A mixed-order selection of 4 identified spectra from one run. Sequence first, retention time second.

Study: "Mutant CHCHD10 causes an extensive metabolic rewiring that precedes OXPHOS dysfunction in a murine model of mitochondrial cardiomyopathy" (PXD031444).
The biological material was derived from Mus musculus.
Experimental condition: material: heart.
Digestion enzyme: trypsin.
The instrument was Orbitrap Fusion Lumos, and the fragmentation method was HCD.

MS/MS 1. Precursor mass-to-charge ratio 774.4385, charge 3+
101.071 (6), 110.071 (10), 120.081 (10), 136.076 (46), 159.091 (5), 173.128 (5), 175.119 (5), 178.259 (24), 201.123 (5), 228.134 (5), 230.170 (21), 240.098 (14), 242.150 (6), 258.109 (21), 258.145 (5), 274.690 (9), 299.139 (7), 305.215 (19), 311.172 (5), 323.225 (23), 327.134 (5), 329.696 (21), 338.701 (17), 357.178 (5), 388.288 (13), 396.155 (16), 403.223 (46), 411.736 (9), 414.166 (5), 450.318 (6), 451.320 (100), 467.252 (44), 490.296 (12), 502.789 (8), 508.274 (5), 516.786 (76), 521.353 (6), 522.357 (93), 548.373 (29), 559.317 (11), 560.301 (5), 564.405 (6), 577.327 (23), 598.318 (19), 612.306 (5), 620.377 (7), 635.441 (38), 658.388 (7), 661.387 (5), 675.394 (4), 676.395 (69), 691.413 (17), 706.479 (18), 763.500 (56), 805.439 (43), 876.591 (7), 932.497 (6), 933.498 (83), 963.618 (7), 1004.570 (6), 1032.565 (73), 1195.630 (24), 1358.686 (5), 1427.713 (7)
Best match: [TMTpro]-GQSVQ[Deamidated]QVYYSIGALAK[TMTpro] (confidence 0.99)
Fragment ions: y1 (451.320) | y2 (522.357) | b6 (933.498) | b7 (1032.565) | b4 (676.395) | y5 (763.500) | immonium Y (136.076) | b5 (805.439) | y3 (635.441) | b8 (1195.630) | b3 (577.327) | int(Q[Deamidated]Q) (258.109) | tag ion (305.215) | y4 (706.479) | int(YYS-H2O) (396.155) | b2 (490.296) | b3-H2O (559.317) | b10-H2O (1427.713) | y7 (963.618) | int(YY-CO) (299.139) | y6 (876.591) | b4-H2O (658.388) | a7 (1004.570) | int(IGA) (242.150) | immonium Q (101.071) | int(SIG) (258.145) | int(QV) (228.134) | int(YYS) (414.166) | int(SI-CO) (173.128) | int(SI) (201.123) | b3-NH3 (560.301) | int(VQ[Deamidated]Q) (357.178) | int(YY) (327.134) | b9 (1358.686)
Elution time: 89.3 minutes

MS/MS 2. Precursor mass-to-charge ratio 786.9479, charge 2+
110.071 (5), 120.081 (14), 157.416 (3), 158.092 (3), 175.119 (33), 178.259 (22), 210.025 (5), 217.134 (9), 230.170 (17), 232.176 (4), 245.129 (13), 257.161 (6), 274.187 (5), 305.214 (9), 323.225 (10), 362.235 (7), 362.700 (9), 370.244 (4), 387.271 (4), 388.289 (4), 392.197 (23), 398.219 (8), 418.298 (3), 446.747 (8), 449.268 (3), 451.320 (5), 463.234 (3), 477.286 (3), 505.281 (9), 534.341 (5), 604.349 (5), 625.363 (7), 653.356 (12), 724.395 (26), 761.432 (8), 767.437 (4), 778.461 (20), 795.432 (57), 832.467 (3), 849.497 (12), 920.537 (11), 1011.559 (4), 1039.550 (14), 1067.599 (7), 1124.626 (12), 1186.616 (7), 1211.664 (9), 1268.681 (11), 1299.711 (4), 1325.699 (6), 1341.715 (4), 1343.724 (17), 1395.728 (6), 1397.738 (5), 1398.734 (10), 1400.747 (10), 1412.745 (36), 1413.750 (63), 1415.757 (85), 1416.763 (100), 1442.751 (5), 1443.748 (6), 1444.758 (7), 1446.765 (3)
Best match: [TMTpro]-GSGFAAPFFIVR (confidence 0.99)
Fragment ions: b6 (795.432) | y1 (175.119) | b5 (724.395) | int(PFF) (392.197) | y6 (778.461) | b8 (1039.550) | immonium F (120.081) | y10 (1124.626) | y7 (849.497) | b4 (653.356) | y8 (920.537) | tag ion (305.214) | y11 (1211.664) | int(PFFI) (505.281) | y6-NH3 (761.432) | b1 (362.235) | b9 (1186.616) | a4 (625.363) | y9 (1067.599) | y2-NH3 (257.161) | y2 (274.187) | int(PFFIV) (604.349) | y4 (534.341) | a6 (767.437) | y3 (387.271) | a8 (1011.559) | b10 (1299.711) | y3-NH3 (370.244) | y7-NH3 (832.467) | int(APFF) (463.234) | b2 (449.268) | y1-NH3 (158.092)
Elution time: 89.8 minutes

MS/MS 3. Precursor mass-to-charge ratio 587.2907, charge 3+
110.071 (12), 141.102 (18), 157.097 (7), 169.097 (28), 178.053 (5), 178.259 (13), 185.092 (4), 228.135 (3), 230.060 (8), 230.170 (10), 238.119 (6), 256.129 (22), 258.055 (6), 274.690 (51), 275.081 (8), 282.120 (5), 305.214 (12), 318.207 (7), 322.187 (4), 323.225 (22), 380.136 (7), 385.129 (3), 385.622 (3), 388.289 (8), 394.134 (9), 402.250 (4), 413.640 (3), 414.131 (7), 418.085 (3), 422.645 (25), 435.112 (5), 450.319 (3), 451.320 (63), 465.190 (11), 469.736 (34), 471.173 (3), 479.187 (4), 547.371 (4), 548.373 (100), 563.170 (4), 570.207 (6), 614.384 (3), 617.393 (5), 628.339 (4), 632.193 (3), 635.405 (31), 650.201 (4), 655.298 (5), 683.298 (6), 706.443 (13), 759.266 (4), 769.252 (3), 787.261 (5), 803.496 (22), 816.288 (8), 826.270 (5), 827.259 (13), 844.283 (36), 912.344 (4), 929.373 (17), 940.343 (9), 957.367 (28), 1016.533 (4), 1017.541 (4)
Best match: C[Carbamidomethyl]NC[Carbamidomethyl]QSHGIPASPK[TMTpro] (confidence 0.99)
Fragment ions: y2 (548.373) | y1 (451.320) | y2^2+ (274.690) | b7 (844.283) | y3 (635.405) | b8 (957.367) | int(PA) (169.097) | b7^2+ (422.645) | y5 (803.496) | int(PAS) (256.129) | int(PA-CO) (141.102) | a8 (929.373) | y4 (706.443) | b7-NH3 (827.259) | immonium H (110.071) | tag ion (305.214) | b6^2+ (394.134) | b8-NH3 (940.343) | b2 (275.081) | a7 (816.288) | b7-NH3^2+ (414.131) | int(SP-CO) (157.097) | y3^2+ (318.207) | int(PAS-H2O) (238.119) | b2-NH3 (258.055) | b3 (435.112) | b6 (787.261) | int(SHG) (282.120) | b7-H2O (826.270) | y3-H2O (617.393) | a6 (759.266) | int(SP) (185.092) | b4 (563.170) | b8^2+ (479.187) | b5 (650.201) | y5^2+ (402.250) | b6-NH3^2+ (385.622) | b6-H2O^2+ (385.129) | b7-H2O^2+ (413.640) | b3-NH3 (418.085) | b5-H2O (632.193) | b6-H2O (769.252)
Elution time: 16.0 minutes

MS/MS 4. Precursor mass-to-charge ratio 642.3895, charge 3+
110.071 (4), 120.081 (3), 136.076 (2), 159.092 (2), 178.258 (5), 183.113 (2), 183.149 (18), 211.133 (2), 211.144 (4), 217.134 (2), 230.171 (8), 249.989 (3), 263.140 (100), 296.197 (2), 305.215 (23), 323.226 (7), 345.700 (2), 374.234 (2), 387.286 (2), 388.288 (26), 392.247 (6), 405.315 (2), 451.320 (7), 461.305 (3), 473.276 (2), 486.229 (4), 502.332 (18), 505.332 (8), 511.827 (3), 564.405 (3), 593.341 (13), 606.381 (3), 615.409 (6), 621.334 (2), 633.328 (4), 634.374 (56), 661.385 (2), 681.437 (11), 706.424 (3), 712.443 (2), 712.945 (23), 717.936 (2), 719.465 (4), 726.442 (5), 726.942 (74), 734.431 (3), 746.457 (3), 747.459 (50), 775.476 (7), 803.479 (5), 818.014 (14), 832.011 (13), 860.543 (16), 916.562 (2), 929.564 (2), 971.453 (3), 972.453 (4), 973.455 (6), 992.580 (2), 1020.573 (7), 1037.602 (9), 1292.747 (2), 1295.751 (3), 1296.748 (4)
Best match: [TMTpro]-SLEILC[Carbamidomethyl]K[TMTpro]PIPF (confidence 0.99)
Fragment ions: y2 (263.140) | b7^2+ (726.942) | b3 (634.374) | b4 (747.459) | tag ion (305.215) | int(PI-CO) (183.149) | b5 (860.543) | int(C[Carbamidomethyl]K[TMTpro]) (593.341) | b9^2+ (832.011) | b2 (505.332) | b8^2+ (775.476) | b6 (1020.573) | b1 (392.247) | int(LC[Carbamidomethyl]K[TMTpro]P) (803.479) | int(PI) (211.144) | a4 (719.465) | int(LC[Carbamidomethyl]K[TMTpro]) (706.424) | immonium F (120.081) | a3 (606.381) | y4 (473.276) | a6 (992.580) | b7-H2O^2+ (717.936)
Elution time: 100.3 minutes